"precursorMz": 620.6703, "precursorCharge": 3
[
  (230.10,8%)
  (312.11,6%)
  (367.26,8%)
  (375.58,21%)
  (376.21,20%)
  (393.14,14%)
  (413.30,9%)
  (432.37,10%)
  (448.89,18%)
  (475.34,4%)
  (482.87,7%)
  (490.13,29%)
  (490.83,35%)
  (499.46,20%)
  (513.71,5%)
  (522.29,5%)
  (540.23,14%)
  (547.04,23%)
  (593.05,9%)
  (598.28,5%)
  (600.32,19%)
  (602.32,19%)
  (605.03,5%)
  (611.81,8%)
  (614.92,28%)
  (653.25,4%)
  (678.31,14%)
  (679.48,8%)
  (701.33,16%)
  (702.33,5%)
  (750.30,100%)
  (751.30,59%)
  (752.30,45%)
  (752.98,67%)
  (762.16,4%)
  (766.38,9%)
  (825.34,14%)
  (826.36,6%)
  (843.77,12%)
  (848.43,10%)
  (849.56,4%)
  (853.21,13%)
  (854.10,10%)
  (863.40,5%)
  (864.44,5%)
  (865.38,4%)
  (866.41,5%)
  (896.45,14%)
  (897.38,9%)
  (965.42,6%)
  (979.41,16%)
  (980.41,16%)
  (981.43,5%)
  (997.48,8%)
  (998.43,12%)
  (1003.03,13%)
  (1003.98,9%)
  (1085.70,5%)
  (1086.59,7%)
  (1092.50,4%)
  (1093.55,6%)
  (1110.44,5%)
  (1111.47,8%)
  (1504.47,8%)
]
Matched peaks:
y2 +HR 312.11
y5 +NQV 653.25
y6 +P 750.30
y6++ 375.58
y7 +L 863.40
y7++ 432.37
y8++ +T 482.87
b4 678.31
b5 +F 825.34
b5++ 413.30
b6 +A 896.45
b6++ 448.89
b7 +T 997.48
b7++ 499.46
b8 +L 1110.44
b13++ 843.77
y3-H2O 393.14
b7-H2O 979.41
b7-H2O++ 490.13
b8-H2O 1092.50
b8-H2O++ 547.04
parent-H2O+++ 614.92
b4 M+1 679.48
b5 M+1 826.36
b6 M+1 897.38
Sequence: [TMT6plex]-EYVGFATLPNQVHR (prob. 90%)
Chemical formula: C82[13C]4H131N22[15N]O23
Calculated mass: 1858.9893 Da
Intensity explained: 44%
Cleavages seen: 8 of 13
Neutral mass: 1858.989 Da
Residues the ladder does not order: E1-G4, N10-V12

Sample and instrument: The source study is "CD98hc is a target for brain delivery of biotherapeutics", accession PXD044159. Origin (species): Homo sapiens. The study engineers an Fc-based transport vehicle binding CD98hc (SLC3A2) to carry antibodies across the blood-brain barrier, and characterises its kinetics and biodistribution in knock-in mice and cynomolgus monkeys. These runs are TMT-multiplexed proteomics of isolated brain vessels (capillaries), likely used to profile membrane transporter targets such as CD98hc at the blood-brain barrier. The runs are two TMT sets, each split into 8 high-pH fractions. Protein cleavage by trypsin. For these measurements the instrument was Orbitrap Fusion and fragmentation was done by CID. Low-resolution MS/MS; allow 0.5 m/z on fragment masses.